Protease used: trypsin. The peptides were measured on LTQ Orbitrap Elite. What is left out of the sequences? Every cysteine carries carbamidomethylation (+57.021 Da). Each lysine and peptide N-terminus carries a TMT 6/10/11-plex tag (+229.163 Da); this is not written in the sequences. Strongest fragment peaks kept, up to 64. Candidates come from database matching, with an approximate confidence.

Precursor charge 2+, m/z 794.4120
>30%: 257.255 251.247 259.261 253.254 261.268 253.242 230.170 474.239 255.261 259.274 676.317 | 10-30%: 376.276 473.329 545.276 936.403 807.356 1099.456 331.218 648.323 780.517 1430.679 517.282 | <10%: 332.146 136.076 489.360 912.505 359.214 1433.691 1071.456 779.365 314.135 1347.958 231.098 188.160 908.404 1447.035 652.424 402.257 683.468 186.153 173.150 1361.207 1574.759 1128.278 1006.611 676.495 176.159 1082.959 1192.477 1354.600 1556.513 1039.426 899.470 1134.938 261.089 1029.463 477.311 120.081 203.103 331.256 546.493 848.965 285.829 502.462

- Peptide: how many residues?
  9 residues.

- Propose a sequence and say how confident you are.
  1) EDAMMEYLK [0.99]

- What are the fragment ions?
  136.08 is Imm-Y, 230.17 is cleaved tag, 331.22 is a1, 359.21 is b1, 376.28 is y1, 474.24 is b2, 489.36 is y2, 517.28 is a3, 545.28 is b3, 648.32 is a4, 652.42 is y3, 676.32 is b4, 779.37 is a5, 807.36 is b5, 908.40 is a6, 912.51 is y5, 936.40 is b6, 1099.46 is b7

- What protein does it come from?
  Radixin (MGAL_10B004859, A0A8B6D723), residues 198 to 206.

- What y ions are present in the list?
  y1, y2, y3 and y5.

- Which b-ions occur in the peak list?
  b1, b2, b3, b4, b5, b6 and b7.

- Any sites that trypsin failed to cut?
  No.